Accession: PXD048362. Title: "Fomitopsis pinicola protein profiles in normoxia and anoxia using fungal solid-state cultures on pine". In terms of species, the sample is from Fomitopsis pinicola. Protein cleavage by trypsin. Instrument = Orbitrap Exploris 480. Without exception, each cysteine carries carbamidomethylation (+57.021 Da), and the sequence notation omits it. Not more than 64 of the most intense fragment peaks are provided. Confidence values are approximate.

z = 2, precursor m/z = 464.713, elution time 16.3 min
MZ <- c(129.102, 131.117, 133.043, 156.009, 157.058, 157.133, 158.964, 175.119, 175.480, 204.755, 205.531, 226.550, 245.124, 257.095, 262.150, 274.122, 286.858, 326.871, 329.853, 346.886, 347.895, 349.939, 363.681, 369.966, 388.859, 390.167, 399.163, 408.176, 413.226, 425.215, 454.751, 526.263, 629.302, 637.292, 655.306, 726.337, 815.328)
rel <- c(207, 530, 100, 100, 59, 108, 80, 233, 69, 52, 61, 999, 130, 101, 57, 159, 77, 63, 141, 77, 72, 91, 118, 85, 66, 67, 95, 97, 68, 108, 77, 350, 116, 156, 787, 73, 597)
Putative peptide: LCETYSR
Assignment confidence: 0.99
Molecular formula: C38H61N11O14S; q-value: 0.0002; Residues whose order the peaks leave open: none
Ion assignments: 133.043 is Imm-C(cam), 175.119 is y1, 245.124 is y2-NH3, 262.150 is y2, 274.122 is b2, 399.163 is y6-H2O(2+), 408.176 is y6(2+), 425.215 is y3, 526.263 is y4, 637.292 is y5-H2O, 655.306 is y5